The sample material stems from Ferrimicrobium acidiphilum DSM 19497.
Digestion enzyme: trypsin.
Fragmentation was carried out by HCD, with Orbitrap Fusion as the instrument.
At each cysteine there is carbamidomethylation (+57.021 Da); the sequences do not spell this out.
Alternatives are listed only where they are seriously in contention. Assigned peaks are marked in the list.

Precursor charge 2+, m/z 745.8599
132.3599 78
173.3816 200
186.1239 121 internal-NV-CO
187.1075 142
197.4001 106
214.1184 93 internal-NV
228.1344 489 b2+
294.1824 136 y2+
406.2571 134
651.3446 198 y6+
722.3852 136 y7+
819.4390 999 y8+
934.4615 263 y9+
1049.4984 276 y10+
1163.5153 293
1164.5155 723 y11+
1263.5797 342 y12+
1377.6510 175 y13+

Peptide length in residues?
14 residues.

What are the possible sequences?
1. INVDDN(deam)PASAQAFK (near certain)